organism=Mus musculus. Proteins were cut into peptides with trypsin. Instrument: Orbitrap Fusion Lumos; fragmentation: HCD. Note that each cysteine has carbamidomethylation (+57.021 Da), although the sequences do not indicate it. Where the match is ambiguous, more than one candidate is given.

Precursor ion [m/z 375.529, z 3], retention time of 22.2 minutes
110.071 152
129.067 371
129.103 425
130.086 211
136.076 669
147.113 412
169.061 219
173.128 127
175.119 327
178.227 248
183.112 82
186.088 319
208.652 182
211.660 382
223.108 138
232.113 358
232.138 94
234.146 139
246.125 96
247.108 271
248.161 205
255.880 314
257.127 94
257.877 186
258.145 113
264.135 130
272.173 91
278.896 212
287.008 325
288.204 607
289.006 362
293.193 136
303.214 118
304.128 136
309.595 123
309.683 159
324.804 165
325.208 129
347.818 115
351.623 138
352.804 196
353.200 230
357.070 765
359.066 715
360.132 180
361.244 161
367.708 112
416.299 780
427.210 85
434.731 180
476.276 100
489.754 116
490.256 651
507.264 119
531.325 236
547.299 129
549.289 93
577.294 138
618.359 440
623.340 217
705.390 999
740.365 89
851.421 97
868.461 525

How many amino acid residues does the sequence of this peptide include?
Peptide length = 10 residues.

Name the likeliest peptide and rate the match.
- AGQYSSDLRK (confidence 99%)

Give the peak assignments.
m/z 129.067: b2
m/z 129.103: y1-H2O
m/z 130.086: y1-NH3
m/z 136.076: immonium Y
m/z 147.113: y1
m/z 208.652: y3^2
m/z 257.127: b3
m/z 303.214: y2
m/z 309.683: y5^2
m/z 353.200: y6^2
m/z 416.299: y3
m/z 434.731: y7^2
m/z 489.754: y8-H2O^2
m/z 531.325: y4
m/z 618.359: y5
m/z 705.390: y6
m/z 851.421: y7-NH3
m/z 868.461: y7

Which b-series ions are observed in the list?
b2 and b3.

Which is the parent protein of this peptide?
Complement C3 (C3, Q2UVX4, Bos taurus), residues 681 to 690.

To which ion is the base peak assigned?
m/z 705.390 represents y6, namely the last 6 residues (SSDLRK), charge 1+.

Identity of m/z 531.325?
Peak at m/z 531.325, assigned y4: the last 4 residues (DLRK), charge 1+.